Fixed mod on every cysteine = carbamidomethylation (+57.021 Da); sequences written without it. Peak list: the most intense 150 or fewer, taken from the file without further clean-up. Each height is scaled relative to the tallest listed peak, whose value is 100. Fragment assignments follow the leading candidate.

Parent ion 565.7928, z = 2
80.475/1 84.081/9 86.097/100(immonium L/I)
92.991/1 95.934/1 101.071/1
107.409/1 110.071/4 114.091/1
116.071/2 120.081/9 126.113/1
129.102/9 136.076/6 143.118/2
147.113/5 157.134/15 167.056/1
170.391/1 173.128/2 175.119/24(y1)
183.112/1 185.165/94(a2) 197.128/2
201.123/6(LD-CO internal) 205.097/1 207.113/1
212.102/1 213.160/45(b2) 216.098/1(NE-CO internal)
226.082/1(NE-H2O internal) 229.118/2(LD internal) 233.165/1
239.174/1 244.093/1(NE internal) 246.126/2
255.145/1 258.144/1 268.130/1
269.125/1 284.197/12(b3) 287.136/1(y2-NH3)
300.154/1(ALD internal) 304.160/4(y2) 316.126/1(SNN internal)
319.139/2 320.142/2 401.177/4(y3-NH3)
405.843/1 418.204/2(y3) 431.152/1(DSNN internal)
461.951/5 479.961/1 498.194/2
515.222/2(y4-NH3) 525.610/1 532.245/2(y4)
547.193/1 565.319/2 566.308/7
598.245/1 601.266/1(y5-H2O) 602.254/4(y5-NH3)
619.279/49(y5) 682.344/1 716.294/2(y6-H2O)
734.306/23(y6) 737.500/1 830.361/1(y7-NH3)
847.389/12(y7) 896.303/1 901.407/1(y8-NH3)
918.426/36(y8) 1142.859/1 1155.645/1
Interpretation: VIALDSNNER (almost certain, 99%)
PTMs: none | Formula: C46H79N15O18 | Monoisotopic mass: 1129.5728 Da | Error: -1.5 ppm | Bond coverage: 8 of 9 | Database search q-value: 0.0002 | Neutral mass: 1129.571 Da | Specificity: one end was not made by the enzyme | Residues whose order the peaks leave open: V1-I2

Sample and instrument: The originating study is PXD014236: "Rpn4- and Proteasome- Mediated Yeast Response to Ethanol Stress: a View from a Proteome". The specimen is from Saccharomyces cerevisiae. Recorded for this sample: medium: YPD. The protease used was trypsin. What were the spectra measured on? Q Exactive HF.